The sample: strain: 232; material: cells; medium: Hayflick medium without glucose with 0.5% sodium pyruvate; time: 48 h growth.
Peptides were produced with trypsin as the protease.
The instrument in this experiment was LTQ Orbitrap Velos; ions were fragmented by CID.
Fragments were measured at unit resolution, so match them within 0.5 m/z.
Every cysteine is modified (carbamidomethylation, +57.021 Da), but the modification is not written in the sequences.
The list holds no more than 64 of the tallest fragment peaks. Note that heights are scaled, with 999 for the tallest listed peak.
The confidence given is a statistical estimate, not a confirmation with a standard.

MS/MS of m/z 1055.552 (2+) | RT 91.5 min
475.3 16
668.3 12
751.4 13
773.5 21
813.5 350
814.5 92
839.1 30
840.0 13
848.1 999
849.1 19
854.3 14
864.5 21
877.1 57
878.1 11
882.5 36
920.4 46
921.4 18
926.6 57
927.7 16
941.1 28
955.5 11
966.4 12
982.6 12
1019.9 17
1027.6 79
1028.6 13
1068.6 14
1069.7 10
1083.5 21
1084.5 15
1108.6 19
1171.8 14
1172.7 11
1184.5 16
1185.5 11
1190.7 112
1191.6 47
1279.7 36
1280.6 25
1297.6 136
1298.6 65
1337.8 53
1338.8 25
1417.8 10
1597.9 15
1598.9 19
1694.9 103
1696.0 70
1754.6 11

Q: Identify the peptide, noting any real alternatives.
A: TQGEPPYFYTIPQIQSIK
Certainty: 99%

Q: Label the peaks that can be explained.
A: 475.3: y4, 773.5: b7, 813.5: y7, 814.5: y7 isotope, 839.1: y14-18(2+), 848.1: y14(2+), 920.4: b8, 921.4: b8 isotope, 926.6: y8, 927.7: y8 isotope, 941.1: y16(2+), 1027.6: y9, 1028.6: y9 isotope, 1083.5: b9, 1084.5: b9 isotope, 1184.5: b10, 1185.5: b10 isotope, 1190.7: y10, 1191.6: y10 isotope, 1279.7: b11-18, 1297.6: b11, 1298.6: b11 isotope, 1337.8: y11, 1338.8: y11 isotope, 1694.9: y14, 1696.0: y14 isotope

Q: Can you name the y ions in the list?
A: y4, y7, y8, y9, y10, y11, y14 and y16.